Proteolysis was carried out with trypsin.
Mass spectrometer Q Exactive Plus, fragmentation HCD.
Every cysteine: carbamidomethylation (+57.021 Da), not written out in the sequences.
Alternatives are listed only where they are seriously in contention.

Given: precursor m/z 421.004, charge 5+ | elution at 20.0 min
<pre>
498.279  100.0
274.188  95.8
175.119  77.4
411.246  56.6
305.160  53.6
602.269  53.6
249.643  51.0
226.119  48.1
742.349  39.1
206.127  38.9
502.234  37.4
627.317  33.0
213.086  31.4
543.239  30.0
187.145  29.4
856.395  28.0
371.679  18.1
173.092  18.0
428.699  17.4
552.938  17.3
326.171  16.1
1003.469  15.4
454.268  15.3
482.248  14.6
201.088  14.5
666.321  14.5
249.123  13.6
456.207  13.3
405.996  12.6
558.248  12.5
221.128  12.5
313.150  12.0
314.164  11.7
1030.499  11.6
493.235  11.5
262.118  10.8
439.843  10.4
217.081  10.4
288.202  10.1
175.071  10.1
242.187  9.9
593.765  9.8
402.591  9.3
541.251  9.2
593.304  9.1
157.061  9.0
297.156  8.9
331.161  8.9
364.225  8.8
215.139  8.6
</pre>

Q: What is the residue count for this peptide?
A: Length: 19 residues.

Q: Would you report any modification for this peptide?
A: No, none to report.

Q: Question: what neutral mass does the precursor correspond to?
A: 2099.984 Da. Working: subtract the proton mass 1.00728 from the m/z, then multiply by 5.

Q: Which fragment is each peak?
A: 175.119 is y1 +R, 274.188 is y2 +V, 411.246 is y3 +H, 206.127 is y3^2, 498.279 is y4 +S, 249.643 is y4^2, 627.317 is y5 +E, 314.164 is y5^2, 742.349 is y6 +D, 371.679 is y6^2, 856.395 is y7 +N, 428.699 is y7^2, 1003.469 is y8 +F, 502.234 is y8^2, 602.269 is y10^2 +AE, 666.321 is y11^2 +K, 482.248 is y12^3 +L, 552.938 is y14^3 +PD, 305.160 is y5-H2O^2, 558.248 is y9-NH3^2, 593.765 is y10-NH3^2, 173.092 is int. AE-CO, 201.088 is int. AE, 213.086 is int. PD, 217.081 is int. ES, 242.187 is int. LK, 262.118 is int. FN, 313.150 is int. SDK-H2O, 326.171 is int. PDL, 331.161 is int. SDK, 454.268 is int. KPDL, 456.207 is int. DKPD

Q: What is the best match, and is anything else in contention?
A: GGSDKPDLKAEFNDESHVR
Estimated probability: 99%

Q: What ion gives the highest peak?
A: The signal at m/z 498.279 corresponds to y4, namely the last 4 residues (SHVR), charge 1+.

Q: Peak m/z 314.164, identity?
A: It is y5^2 at m/z 314.164: the last 5 residues (ESHVR), charge 2+.